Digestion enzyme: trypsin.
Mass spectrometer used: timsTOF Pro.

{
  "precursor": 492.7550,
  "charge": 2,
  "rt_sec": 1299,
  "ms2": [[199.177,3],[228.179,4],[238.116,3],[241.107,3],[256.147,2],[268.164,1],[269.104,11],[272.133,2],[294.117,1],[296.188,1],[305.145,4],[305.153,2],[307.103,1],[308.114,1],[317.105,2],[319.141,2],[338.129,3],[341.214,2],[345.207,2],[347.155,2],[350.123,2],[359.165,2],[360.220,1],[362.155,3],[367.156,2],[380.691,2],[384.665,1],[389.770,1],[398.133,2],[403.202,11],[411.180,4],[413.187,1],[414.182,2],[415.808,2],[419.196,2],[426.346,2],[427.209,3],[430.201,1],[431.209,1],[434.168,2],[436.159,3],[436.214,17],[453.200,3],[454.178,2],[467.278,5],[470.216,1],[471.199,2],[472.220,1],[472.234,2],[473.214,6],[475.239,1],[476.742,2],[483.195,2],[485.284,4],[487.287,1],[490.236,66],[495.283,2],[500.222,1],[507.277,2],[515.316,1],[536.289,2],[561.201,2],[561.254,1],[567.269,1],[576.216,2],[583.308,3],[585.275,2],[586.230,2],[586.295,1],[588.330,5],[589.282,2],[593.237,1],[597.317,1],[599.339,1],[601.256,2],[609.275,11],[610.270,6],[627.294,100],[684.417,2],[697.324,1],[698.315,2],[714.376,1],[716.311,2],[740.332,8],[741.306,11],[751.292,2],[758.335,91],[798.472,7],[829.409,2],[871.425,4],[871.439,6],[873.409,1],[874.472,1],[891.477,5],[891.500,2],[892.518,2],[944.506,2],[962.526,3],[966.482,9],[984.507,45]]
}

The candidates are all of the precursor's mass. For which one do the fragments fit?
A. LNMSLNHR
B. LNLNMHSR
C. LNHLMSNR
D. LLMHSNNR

D, namely LLMHSNNR.

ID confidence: 0.99
Identified fragments:
  199.177 a2
  269.104 int. MH
  272.133 y2-17
  305.145 y5-18(2+)
  403.202 y3
  427.209 y7-18(2+)
  436.214 y7(2+)
  472.220 y4-18
  473.214 y4-17
  490.236 y4
  610.270 y5-17
  627.294 y5
  740.332 y6-18
  741.306 y6-17
  758.335 y6
  871.425 y7
  984.507 parent